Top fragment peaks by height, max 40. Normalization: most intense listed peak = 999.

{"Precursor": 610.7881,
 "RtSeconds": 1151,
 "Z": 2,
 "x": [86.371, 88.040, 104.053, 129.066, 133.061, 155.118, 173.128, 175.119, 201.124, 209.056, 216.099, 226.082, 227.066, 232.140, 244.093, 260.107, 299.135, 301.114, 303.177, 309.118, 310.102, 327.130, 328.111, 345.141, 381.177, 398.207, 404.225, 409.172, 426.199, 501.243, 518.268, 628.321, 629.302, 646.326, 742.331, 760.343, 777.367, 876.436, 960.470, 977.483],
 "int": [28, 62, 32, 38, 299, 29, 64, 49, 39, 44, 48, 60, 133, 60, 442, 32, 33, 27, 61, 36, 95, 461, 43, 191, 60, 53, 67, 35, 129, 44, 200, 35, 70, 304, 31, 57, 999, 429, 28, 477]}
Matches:
- DQTVMQNTAGR: 0.99
Matched intensity: 85%; Backbone bonds with an ion: 9 of 10; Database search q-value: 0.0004; Residues whose order the peaks leave open: D1-Q2
Matched peaks:
a(1)	88.040
imm(M)	104.053
internal AG	129.066
internal TV-CO	173.128
y(1)	175.119
internal TV	201.124
a(2)	216.099
b(2)-H2O	226.082
b(2)-NH3	227.066
y(2)	232.140
b(2)	244.093
internal MQ	260.107
y(3)	303.177
b(3)-H2O	327.130
b(3)-NH3	328.111
b(3)	345.141
y(4)	404.225
b(4)-H2O	426.199
y(5)-NH3	501.243
y(5)	518.268
y(6)-H2O	628.321
y(6)-NH3	629.302
y(6)	646.326
y(7)-NH3	760.343
y(7)	777.367
y(8)	876.436
y(9)	977.483

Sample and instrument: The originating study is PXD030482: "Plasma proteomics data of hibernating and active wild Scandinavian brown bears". Organism: Ursus arctos arctos. Recorded for this sample: material: blood plasma (EDTA); extract: 50K MWCO filter permeate. Enzyme used for proteolysis: trypsin. Tandem mass spectra were obtained on Q Exactive HF by means of HCD fragmentation.